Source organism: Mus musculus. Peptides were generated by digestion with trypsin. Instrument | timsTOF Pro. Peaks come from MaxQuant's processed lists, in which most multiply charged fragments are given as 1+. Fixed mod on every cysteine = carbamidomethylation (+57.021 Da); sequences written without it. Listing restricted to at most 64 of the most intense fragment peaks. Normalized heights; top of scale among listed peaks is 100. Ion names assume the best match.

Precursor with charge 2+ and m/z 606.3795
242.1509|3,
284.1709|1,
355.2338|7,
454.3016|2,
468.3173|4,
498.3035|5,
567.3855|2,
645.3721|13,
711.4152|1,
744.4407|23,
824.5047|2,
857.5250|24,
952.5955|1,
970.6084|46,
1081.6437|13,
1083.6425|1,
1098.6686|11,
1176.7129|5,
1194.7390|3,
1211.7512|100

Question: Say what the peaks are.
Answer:
- y2, 284.17
- y3, 498.30
- y4, 645.37
- y5, 744.44
- y6, 857.53
- y7, 970.61
- y8, 1098.67
- b2, 242.15
- b3, 355.23
- b4, 468.32
- b5, 567.39
- y8-NH3, 1081.64
- p, 1211.75
- int QLLV, 454.30

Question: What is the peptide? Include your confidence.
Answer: IQLLVFK[hydroxyisobutyryl]HK
P(correct): 0.90

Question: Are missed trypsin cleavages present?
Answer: No site was missed.

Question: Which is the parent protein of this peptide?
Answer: Eukaryotic translation initiation factor 3 subunit L (Eif3l, Q8QZY1), residues 488 to 496.